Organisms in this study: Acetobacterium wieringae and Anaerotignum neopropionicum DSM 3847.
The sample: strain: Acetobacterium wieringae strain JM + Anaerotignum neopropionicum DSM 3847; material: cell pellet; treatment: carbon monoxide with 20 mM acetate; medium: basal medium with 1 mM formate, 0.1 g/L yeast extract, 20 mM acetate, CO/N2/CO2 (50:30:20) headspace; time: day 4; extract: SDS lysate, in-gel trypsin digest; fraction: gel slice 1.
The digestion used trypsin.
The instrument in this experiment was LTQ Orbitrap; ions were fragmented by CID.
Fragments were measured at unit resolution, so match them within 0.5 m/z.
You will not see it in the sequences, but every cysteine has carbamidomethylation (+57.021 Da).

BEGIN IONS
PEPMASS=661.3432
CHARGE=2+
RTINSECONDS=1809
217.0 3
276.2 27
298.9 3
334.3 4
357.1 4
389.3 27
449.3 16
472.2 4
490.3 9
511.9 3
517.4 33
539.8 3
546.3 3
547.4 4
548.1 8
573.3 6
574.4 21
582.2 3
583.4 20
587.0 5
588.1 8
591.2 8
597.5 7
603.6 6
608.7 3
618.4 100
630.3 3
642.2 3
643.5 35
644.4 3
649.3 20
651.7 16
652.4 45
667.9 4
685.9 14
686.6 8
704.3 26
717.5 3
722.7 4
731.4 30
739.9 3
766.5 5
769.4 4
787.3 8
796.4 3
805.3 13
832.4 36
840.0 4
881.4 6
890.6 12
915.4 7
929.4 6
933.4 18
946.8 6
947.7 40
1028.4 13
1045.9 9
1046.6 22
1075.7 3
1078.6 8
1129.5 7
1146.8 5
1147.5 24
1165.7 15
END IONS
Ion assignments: 276.2 -> y2, 357.1 -> b4-H2O, 389.3 -> y3, 472.2 -> b5-H2O, 490.3 -> b5, 517.4 -> y4, 539.8 -> y9++, 573.3 -> b6-H2O, 583.4 -> y10++, 591.2 -> b6, 618.4 -> y5, 652.4 -> precursor-H2O++, 704.3 -> b7, 731.4 -> y6, 787.3 -> b8-H2O, 805.3 -> b8, 832.4 -> y7, 915.4 -> b9-H2O, 929.4 -> y8-H2O, 933.4 -> b9, 947.7 -> y8, 1046.6 -> b10, 1078.6 -> y9, 1129.5 -> b11-H2O, 1147.5 -> b11, 1165.7 -> y10
Proposed sequence: GVSMDTITQITR, high, 99%
Formula: C54H96N16O20S; Calculated mass: 1320.6708 Da